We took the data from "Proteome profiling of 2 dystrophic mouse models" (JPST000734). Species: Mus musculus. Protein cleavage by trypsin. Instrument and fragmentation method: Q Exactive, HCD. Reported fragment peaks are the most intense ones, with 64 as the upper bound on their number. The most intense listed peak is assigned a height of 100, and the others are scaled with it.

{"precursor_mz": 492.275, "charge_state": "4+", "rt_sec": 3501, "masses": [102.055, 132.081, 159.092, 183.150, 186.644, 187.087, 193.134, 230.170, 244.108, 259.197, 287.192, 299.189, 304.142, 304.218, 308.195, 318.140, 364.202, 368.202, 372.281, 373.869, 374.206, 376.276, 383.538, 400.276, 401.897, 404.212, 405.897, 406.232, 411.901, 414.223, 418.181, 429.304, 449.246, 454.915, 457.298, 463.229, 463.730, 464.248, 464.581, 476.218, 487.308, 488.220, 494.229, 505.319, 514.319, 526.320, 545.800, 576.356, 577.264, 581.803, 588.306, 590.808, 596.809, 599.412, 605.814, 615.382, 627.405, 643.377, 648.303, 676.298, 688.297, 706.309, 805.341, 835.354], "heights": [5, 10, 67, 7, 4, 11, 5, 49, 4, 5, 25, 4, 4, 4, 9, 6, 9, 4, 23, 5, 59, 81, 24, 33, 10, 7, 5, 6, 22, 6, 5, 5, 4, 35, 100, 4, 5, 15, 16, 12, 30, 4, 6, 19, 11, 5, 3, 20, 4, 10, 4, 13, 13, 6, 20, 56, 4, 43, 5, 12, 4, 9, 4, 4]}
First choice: [+229.1629]-GIGWLPLGSLEAEK[+229.1629] and a calcium ion in place of two protons (+37.947 Da), position not fixed by the fragments 0.90
Protein: Nebulin (Neb, A0A571BF58) | Residues: 1929-1942
Interpreted peaks: y1 at 376.28 | y2 at 505.32 | y3 at 576.36 | y9^2 at 605.81 | b1 at 287.19 | b2 at 400.28 | b3 at 457.30 | b4 at 643.38 | y2-H2O at 487.31 | y6-H2O^2 at 463.23 | y9-H2O^2 at 596.81 | a1 at 259.20 | a2 at 372.28 | a3 at 429.30 | a4 at 615.38 | int GW at 244.11 | imm E at 102.06 | imm W at 159.09 | cleaved tag at 230.17